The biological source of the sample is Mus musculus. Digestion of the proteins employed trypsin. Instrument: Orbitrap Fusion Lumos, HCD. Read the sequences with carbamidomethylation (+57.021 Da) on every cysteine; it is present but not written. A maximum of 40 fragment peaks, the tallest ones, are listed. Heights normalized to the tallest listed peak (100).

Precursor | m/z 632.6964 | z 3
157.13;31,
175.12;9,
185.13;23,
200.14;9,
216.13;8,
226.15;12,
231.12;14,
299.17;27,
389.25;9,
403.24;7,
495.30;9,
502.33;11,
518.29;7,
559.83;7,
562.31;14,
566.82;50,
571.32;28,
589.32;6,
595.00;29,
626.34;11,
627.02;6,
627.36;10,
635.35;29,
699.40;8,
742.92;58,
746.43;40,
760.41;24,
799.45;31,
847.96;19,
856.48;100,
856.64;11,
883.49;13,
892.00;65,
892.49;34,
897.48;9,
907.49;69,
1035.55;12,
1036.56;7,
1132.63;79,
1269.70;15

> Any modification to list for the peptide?
No, there is none to report.

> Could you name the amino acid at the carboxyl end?
That is arginine (R).

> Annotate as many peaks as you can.
157.13 a2
175.12 y1
185.13 b2
216.13 int(SK)
226.15 int(PK)
299.17 b3
389.25 y3
495.30 b9^2+
502.33 y4
518.29 y8^2+
559.83 b10-H2O^2+
566.82 y9^2+
571.32 y14^3+
595.00 y15^3+
626.34 y10-H2O^2+
627.02 precursor-NH3^3+
627.36 precursor-NH3^3+ isotope
635.35 y10^2+
699.40 y11^2+
742.92 y12^2+
746.43 b7-H2O
760.41 y6
799.45 y13^2+
847.96 y14-NH3^2+
856.48 y14^2+
883.49 y15-NH3^2+
892.00 y15^2+
907.49 y7
1132.63 y9
1269.70 y10

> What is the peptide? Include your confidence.
LANLSKHPKFEEILTR, probability 99%